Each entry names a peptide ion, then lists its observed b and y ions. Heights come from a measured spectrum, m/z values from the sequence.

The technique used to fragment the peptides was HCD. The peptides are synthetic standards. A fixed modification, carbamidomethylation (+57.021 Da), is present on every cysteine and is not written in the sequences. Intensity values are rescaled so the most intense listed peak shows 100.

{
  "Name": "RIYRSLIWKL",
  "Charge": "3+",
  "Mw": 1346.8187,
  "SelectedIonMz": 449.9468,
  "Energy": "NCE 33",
  "mz": [132.102,217.132,260.197,295.182,338.698,395.240,446.276,451.782,544.822,608.869,789.473,902.557],
  "height": [67,5,19,18,19,44,6,100,78,91,8,17],
  "ion": ["y1+","b3++","y2+","b4++","b5++","b6++","y3+","b7++","b8++","b9++","b6+","b7+"]
}

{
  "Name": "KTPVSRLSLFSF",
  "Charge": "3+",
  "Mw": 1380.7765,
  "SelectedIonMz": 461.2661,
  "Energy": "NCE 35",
  "mz": [166.086,230.150,253.118,335.206,391.748,400.187,435.264,491.806,513.303,565.340,608.856,669.404,782.488,869.520,982.604,1129.673],
  "height": [100,12,42,1,1,1,4,15,1,8,3,1,1,1,3,1],
  "ion": ["y1+","b2+","y2+","b6++","b7++","y3+","b8++","b9++","b5+","b10++","b11++","b6+","b7+","b8+","b9+","b10+"]
}

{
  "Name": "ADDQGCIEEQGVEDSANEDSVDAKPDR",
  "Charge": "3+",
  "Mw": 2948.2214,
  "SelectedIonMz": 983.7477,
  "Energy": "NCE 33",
  "mz": [175.119,187.071,290.146,293.669,302.098,387.199,400.717,430.157,444.233,487.178,501.746,515.294,566.267,586.331,623.289,647.209,658.807,701.358,759.837,800.426,824.358,873.892,887.458,889.336,902.403,966.432,1002.485,1018.378,1030.954,1095.475,1131.528,1146.437,1152.017,1203.458,1232.032,1245.571,1260.543,1316.608,1403.640,1518.667,1647.709,1746.778,1803.799],
  "height": [25,16,2,1,17,100,1,8,4,12,3,19,3,53,5,7,3,24,3,7,7,2,25,2,9,4,15,2,5,6,9,1,4,2,1,13,5,8,13,9,9,1,3],
  "ion": ["y1+","b2+","y2+","y5++","b3+","y3+","y7++","b4+","y8++","b5+","y9++","y4+","y10++","y5+","y11++","b6+","y12++","y6+","y14++","y7+","y15++","y16++","y8+","b8+","y17++","y18++","y9+","b9+","y19++","y20++","y10+","b10+","y21++","b11+","y22++","y11+","y23++","y12+","y13+","y14+","y15+","y16+","y17+"]
}

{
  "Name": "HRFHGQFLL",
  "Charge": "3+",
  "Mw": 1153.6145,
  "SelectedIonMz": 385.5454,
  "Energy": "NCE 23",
  "mz": [132.102,245.186,289.651,294.167,318.162,382.191,455.725,512.267,578.295,635.316,763.375,910.443],
  "height": [18,2,1,1,1,53,100,19,2,2,3,2],
  "ion": ["y1+","y2+","b4++","b2+","b5++","b6++","b7++","b8++","b4+","b5+","b6+","b7+"]
}

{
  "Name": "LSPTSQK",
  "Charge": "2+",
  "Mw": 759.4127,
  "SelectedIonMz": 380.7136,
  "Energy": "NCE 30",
  "mz": [147.113,201.123,275.171,280.656,324.172,362.203,463.251,560.304,647.336],
  "height": [59,35,7,100,6,37,44,95,34],
  "ion": ["y1+","b2+","y2+","y5++","y6++","y3+","y4+","y5+","y6+"]
}

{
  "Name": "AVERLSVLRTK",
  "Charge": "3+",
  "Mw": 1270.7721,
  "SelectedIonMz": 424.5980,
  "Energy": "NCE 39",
  "mz": [147.113,171.113,228.632,248.160,404.262,486.819,517.346,551.341,600.875,616.414,656.373,703.446,755.441,816.530],
  "height": [8,14,2,8,9,25,38,100,56,17,9,31,3,23],
  "ion": ["y1+","b2+","b4++","y2+","y3+","y8++","y4+","y9++","y10++","y5+","b6+","y6+","b7+","y7+"]
}

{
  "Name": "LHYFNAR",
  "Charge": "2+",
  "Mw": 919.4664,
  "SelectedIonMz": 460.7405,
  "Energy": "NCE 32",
  "mz": [175.119,246.156,251.150,360.199,404.198,414.214,507.267,670.331,746.362,807.390],
  "height": [7,3,45,3,56,7,28,100,1,5],
  "ion": ["y1+","y2+","b2+","y3+","y6++","b3+","y4+","y5+","b6+","y6+"]
}

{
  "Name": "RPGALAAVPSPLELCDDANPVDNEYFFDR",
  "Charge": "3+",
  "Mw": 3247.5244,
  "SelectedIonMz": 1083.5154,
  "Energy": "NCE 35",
  "mz": [175.119,219.111,254.161,290.146,368.727,437.214,460.769,495.304,509.296,565.838,566.341,584.283,630.359,637.378,651.293,708.315,736.446,747.346,876.389,920.531,990.432,1105.458,1130.668,1204.527,1259.711,1301.580,1372.795,1415.623,1486.660,1647.852],
  "height": [38,3,3,15,4,19,3,3,3,7,7,27,5,25,8,2,100,21,7,42,32,27,12,8,24,63,9,12,6,3],
  "ion": ["y1+","y3++","b2+","y2+","b8++","y3+","b10++","b5+","b11++","b12++","b6+","y4+","b13++","b7+","y10++","y11++","b8+","y5+","y6+","b10+","y7+","y8+","b12+","y9+","b13+","y10+","b14+","y11+","y12+","b16+"]
}

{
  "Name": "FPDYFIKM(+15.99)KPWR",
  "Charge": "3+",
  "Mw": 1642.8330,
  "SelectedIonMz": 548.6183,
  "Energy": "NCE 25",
  "mz": [175.119,229.629,245.128,293.677,360.155,361.198,367.194,431.242,458.251,487.784,523.219,561.318,586.346,593.802,642.850,670.287,700.363,733.381,735.368,748.890,783.371,861.476,911.466,974.560,1121.629],
  "height": [5,1,13,1,6,1,7,5,16,6,4,10,4,6,23,2,70,5,2,100,3,3,3,1,1],
  "ion": ["y1+","y3++","b2+","y4++","b3+","y2+","y5++","y6++","y3+","y7++","b4+","y8++","y4+","b9++","y9++","b5+","y10++","y5+","b11++","y11++","b6+","y6+","b7+","y7+","y8+"]
}